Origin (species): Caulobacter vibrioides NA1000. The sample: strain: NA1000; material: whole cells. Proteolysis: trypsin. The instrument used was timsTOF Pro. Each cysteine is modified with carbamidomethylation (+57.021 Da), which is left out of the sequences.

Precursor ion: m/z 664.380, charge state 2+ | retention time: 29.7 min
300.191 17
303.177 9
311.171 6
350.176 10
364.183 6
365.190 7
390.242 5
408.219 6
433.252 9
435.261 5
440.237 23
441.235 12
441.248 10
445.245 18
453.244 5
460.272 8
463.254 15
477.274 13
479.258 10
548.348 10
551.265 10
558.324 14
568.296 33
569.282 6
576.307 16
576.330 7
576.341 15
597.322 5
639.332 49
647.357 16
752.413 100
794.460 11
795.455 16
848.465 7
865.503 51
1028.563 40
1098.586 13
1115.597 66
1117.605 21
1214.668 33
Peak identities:
  300.191 b3
  303.177 y2
  390.242 YLL internal
  433.252 y7^2
  435.261 a4
  440.237 y3
  445.245 b4-H2O
  463.254 b4
  477.274 SYLL internal
  548.348 a5
  551.265 y4-NH3
  558.324 b5-H2O
  568.296 y4
  576.341 b5
  639.332 y5
  752.413 y6
  848.465 y7-NH3
  865.503 y7
  1028.563 y8
  1115.597 y9
  1214.668 y10
Proposed peptides:
* LVSYLLAQHQR: secure
Modified residues: none | Theoretical neutral mass: 1326.7408 Da | Intensity explained: 74% | Cleavages seen: 9 of 10 | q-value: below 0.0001 | Protein match: CRP-family transcription regulator FtrB (ftrB, A0A0H3C866) | Location: 155-165